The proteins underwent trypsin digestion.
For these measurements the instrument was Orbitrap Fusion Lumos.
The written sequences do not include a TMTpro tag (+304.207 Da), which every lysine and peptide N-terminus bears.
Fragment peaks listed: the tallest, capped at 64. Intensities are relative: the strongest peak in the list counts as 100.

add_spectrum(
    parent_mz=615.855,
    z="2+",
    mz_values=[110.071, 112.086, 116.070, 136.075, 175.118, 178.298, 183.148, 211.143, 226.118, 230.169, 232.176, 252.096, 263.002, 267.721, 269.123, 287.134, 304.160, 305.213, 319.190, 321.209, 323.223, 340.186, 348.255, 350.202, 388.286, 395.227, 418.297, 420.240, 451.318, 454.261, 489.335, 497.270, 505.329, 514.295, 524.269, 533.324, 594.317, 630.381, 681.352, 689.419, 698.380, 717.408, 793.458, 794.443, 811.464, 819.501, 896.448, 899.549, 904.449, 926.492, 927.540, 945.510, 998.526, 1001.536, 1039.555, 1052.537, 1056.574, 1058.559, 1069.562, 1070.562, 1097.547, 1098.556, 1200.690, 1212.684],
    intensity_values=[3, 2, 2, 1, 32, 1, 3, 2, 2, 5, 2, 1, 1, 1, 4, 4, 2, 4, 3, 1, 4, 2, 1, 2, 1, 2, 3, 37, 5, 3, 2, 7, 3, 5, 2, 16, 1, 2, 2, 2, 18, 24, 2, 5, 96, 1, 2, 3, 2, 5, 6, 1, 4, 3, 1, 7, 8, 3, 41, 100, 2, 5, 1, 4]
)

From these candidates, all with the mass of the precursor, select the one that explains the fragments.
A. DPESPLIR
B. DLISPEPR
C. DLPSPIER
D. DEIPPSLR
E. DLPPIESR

The answer is C. Matched b and y ions: 4 for A, 6 for B, 11 for C, 4 for D and 7 for E.

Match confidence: 99%
Assigned peaks: 112.086 = imm(R-17) | 175.118 = y1 | 183.148 = LP-28 internal | 211.143 = LP internal | 287.134 = y2-17 | 304.160 = y2 | 305.213 = tag ion | 340.186 = PIE internal | 395.227 = LPSP internal | 420.240 = b1 | 497.270 = y4-17 | 505.329 = a2 | 514.295 = y4 | 524.269 = PSPIE internal | 533.324 = b2 | 630.381 = b3 | 681.352 = y6-17 | 698.380 = y6 | 717.408 = b4 | 793.458 = y7-18 | 794.443 = y7-17 | 811.464 = y7 | 899.549 = a6 | 927.540 = b6 | 1056.574 = b7